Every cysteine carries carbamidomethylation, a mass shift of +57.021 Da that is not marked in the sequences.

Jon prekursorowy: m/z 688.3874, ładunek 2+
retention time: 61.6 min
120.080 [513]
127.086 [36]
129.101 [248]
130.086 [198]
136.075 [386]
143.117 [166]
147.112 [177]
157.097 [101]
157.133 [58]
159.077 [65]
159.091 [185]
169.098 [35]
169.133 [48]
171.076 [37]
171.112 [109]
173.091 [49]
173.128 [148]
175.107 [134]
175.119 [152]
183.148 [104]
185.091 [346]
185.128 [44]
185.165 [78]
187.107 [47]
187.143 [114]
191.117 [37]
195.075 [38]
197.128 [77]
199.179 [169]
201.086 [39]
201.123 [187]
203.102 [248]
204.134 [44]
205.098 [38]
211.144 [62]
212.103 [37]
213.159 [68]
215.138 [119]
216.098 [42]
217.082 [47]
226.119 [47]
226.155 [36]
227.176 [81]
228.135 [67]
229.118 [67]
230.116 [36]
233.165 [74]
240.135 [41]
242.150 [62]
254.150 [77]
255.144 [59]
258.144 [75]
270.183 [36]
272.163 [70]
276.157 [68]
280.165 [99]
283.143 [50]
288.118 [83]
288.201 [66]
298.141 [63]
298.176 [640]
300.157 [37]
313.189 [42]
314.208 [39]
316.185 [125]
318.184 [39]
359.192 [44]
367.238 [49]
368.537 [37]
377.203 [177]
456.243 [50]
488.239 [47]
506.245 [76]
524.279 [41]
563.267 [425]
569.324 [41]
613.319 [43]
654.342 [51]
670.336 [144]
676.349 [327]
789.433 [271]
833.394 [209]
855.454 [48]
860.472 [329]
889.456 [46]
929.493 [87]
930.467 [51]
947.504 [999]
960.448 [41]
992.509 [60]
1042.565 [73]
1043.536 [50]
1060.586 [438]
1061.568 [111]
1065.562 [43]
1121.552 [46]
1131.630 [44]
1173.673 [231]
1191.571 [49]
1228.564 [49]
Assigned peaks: [(147.112, "y1 +K"), (276.157, "y2 +E"), (377.203, "y3 +T"), (506.245, "y4 +E"), (563.267, "y5 +G"), (676.349, "y6 +L"), (789.433, "y7 +L"), (860.472, "y8 +A"), (947.504, "y9 +S"), (1060.586, "y10 +L"), (1173.673, "y11 +L"), (203.102, "b2 +TT"), (316.185, "b3 +L"), (129.101, "y1-H2O"), (130.086, "y1-NH3"), (258.144, "y2-H2O"), (359.192, "y3-H2O"), (488.239, "y4-H2O"), (929.493, "y9-H2O"), (930.467, "y9-NH3"), (185.091, "b2-H2O"), (298.176, "b3-H2O"), (569.324, "b6-H2O"), (175.107, "a2"), (143.117, "internal LG-CO"), (157.133, "internal AL-CO"), (159.077, "internal SA"), (171.112, "internal LG"), (173.128, "internal LS-CO"), (185.128, "internal AL"), (187.143, "internal TL-CO"), (197.128, "internal TL-H2O"), (199.179, "internal LL-CO"), (201.123, "internal LS"), (215.138, "internal TL"), (227.176, "internal LL"), (288.118, "internal GET"), (300.157, "internal LGE"), (314.208, "internal LLS")]
Possible identities:
1. TTLLSALLGETEK (prob. 0.99)
Precursor mass error: -0.3 ppm
Share of listed intensity explained: 62%
Order not fixed by the main ion series: none

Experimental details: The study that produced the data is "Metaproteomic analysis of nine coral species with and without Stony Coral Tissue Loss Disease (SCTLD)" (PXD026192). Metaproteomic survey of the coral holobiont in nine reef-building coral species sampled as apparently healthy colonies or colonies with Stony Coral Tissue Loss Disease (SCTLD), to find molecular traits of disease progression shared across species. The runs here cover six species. Protease: trypsin. These spectra were measured on Orbitrap Fusion Lumos.